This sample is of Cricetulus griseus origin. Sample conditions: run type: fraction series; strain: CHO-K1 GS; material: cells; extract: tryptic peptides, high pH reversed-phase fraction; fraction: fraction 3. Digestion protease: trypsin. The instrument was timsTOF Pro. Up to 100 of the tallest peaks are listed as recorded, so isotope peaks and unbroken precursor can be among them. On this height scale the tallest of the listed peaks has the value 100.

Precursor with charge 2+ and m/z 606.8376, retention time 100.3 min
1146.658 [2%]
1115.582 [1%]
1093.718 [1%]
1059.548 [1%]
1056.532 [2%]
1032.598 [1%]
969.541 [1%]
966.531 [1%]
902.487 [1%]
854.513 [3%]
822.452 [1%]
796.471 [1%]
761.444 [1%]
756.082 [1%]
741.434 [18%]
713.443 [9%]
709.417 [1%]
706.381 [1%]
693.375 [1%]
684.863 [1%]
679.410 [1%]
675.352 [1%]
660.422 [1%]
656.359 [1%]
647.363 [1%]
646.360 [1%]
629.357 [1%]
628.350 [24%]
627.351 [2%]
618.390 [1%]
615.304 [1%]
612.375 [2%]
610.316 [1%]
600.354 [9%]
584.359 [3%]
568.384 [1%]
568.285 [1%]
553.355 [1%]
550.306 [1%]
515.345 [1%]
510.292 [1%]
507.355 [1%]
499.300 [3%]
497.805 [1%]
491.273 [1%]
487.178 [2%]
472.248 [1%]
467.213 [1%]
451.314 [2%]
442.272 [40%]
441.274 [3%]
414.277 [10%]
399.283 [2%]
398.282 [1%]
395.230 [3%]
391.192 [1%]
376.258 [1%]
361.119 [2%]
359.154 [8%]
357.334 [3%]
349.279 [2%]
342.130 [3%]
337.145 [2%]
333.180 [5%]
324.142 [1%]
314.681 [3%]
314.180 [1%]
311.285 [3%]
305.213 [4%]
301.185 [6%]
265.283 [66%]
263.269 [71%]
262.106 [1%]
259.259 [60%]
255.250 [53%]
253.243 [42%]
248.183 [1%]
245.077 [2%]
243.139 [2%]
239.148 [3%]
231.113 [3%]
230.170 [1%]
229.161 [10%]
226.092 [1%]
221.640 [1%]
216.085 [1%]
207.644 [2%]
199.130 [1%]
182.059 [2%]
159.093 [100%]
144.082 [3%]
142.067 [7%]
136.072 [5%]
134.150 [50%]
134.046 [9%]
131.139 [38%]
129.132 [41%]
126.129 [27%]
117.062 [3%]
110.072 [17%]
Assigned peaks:
m/z 110.072: immonium H
m/z 126.129: reporter ion
m/z 129.132: reporter ion
m/z 131.139: reporter ion
m/z 134.150: reporter ion
m/z 159.093: immonium W
m/z 245.077: y2-NH3
m/z 262.106: y2
m/z 305.213: tag ion
m/z 342.130: y3-NH3
m/z 359.154: y3
m/z 414.277: a1
m/z 442.272: b1
m/z 600.354: a2
m/z 628.350: b2
m/z 629.357: b2 13C
m/z 713.443: a3
m/z 741.434: b3
m/z 854.513: b4
Suggested sequence: [+304.2071]-HWILPQD (good)
Modified residues: a TMTpro tag on the N-terminus
Calculated monoisotopic mass: 1211.6623 Da
Intensity explained: 49%
Specificity: one end was not made by the enzyme